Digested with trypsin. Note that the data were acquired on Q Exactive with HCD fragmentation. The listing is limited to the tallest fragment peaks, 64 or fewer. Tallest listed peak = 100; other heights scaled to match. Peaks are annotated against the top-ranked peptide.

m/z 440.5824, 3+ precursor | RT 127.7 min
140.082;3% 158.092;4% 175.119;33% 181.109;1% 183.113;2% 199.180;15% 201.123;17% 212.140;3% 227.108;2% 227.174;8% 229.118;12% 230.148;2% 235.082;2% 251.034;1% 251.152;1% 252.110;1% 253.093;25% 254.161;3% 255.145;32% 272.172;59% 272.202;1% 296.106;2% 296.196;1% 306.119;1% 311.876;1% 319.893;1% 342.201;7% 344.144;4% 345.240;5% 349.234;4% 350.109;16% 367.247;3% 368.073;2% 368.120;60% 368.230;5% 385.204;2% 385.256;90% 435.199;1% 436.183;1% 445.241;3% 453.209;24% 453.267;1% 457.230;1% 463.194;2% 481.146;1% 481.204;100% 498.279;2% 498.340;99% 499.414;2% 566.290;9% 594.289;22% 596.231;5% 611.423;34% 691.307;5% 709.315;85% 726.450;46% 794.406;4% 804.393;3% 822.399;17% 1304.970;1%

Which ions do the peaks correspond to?
y1 +R at 175.12, y2 +P at 272.17, y3 +I at 385.26, y4 +I at 498.34, y5 +L at 611.42, y6 +D at 726.45, b2 +HD at 253.09, b3 +D at 368.12, b4 +L at 481.20, b5 +I at 594.29, b6 +D at 709.32, b7 +L at 822.40, y1-NH3 at 158.09, y2-H2O at 254.16, y2-NH3 at 255.15, y3-H2O at 367.25, y3-NH3 at 368.23, b2-H2O at 235.08, b3-H2O at 350.11, b4-H2O at 463.19, b6-H2O at 691.31, b7-H2O at 804.39, a4 at 453.21, a5 at 566.29, a7 at 794.41, LI-CO internal at 199.18, DL-CO internal at 201.12, LI internal at 227.17, DL internal at 229.12, DLI internal at 342.20, DDL internal at 344.14, DDLI internal at 457.23

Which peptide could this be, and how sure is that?
HDDLIDLIIPR (0.99)

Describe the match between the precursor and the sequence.
Calculated m/z 440.5821 implies an error of +0.7 ppm.

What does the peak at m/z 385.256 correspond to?
m/z 385.256 is identified as y3, representing the last 3 residues (IPR), charge 1+.

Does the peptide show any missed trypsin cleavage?
None.

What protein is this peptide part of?
Gamma-glutamyl phosphate reductase (proA, R9T7Z3, Methanomassiliicoccus intestinalis), residues 191 to 201; it is shared, with other genes numbering 1.